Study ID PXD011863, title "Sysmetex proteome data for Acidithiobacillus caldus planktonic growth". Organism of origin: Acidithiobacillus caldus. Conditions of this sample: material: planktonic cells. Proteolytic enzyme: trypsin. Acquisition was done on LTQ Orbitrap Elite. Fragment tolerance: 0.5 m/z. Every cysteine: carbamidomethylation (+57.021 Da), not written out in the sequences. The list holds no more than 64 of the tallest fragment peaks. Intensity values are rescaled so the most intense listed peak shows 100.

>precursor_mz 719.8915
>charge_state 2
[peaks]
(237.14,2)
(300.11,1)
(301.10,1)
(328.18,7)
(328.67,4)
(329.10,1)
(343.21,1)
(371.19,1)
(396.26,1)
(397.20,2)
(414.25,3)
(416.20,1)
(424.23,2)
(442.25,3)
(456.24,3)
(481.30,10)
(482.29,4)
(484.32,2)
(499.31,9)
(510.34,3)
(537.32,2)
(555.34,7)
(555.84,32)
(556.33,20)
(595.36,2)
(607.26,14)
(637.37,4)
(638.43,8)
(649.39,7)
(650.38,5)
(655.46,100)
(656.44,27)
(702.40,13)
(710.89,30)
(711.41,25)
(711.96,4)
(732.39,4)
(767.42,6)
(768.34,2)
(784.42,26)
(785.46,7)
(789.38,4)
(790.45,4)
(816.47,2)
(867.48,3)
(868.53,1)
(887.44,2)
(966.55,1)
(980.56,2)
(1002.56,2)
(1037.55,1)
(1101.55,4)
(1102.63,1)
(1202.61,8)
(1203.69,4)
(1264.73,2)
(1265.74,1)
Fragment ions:
* 655.46 = y5
* 499.31 = y8^2 +LND
* 555.84 = y9^2 +L
* 442.25 = b5
* 555.34 = b6 +L
* 784.42 = b8 +ND
* 1264.73 = b12
* 637.37 = y5-H2O
* 638.43 = y5-NH3
* 867.48 = y7-NH3
* 980.56 = y8-NH3
* 424.23 = b5-H2O
* 537.32 = b6-H2O
* 767.42 = b8-NH3
* 414.25 = a5
* 710.89 = precursor-H2O^2
* 656.44 = y5 isotope
* 768.34 = b8-NH3 isotope
* 785.46 = b8 isotope
* 868.53 = y7-NH3 isotope
* 1265.74 = b12 isotope
Match: AAADLLNDPQVRR [fairly high, 90%]
PTMs: none
Theoretical neutral mass: 1437.7688 Da
Explained intensity: 62%
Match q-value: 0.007
From protein: Probable inorganic carbon transporter subunit DabA (dabA, A0A1E7YT73)
Location: 526-538
Order not fixed by the main ion series: A1-D4, N7-D8, P9-R12